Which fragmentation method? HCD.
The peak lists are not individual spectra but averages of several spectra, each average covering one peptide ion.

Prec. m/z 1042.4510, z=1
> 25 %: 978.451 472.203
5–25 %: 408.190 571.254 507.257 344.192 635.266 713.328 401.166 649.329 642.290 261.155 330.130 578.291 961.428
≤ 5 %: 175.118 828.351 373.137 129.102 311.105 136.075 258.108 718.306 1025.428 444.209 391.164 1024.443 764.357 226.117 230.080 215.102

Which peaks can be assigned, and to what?
261.155 [y(2)+ +NK] | 408.190 [y(3)+ +M(ox)] | 571.254 [y(4)+ +Y] | 642.290 [y(5)+ +A] | 713.328 [y(6)+ +A] | 828.351 [y(7)+ +D] | 215.102 [b(2)+ +DV] | 330.130 [b(3)+ +D] | 401.166 [b(4)+ +A] | 472.203 [b(5)+ +A] | 635.266 [b(6)+ +Y] | 129.102 [y(1)-H2O+] | 344.192 [y(3)-CH4SO+] | 507.257 [y(4)-CH4SO+] | 578.291 [y(5)-CH4SO+] | 649.329 [y(6)-CH4SO+] | 764.357 [y(7)-CH4SO+] | 718.306 [b(7)-CH4SO+] | 444.209 [a(5)+] | 978.451 [parent-CH4SO+] | 1024.443 [parent-H2O+] | 1025.428 [parent-NH3+] | 258.108 [internal DAA] | 311.105 [internal YM(ox)] | 136.075 [immonium Y]

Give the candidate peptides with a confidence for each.
DVDAAYM(ox)NK, probability 0.99

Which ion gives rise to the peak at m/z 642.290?
The peak at m/z 642.290 is the ion y(5)+, which here means the last 5 residues (AYMNK), charge 1+.

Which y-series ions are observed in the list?
y2, y3, y4, y5, y6 and y7.

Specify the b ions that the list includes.
b2, b3, b4, b5 and b6.

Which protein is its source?
Keratin, type II cytoskeletal 75 (KRT75, O95678), residues 259 to 267 (shared; other genes: 5).